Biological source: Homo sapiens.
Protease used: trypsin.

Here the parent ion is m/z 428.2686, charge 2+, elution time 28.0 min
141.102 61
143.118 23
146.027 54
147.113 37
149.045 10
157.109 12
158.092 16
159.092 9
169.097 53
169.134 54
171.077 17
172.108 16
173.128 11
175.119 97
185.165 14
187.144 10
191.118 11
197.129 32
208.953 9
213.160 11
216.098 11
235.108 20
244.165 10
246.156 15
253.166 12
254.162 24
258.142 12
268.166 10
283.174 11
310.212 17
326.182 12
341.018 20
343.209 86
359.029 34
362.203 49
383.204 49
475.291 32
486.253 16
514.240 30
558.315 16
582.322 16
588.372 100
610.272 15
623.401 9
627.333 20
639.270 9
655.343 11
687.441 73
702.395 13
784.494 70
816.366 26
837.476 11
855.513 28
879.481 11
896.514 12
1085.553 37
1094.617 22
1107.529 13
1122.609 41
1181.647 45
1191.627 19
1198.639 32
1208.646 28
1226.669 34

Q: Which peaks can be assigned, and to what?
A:
- 147.113: y1 +K
- 362.203: y3 +SQ
- 475.291: y4 +I
- 588.372: y5 +L
- 687.441: y6 +V
- 784.494: y7 +P
- 169.097: b2 +AP
- 268.166: b3 +V
- 258.142: y2-NH3
- 141.102: a2
- 310.212: int. PVL

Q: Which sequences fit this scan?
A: APVLISQK
Conf.: firm
Other possibilities: none close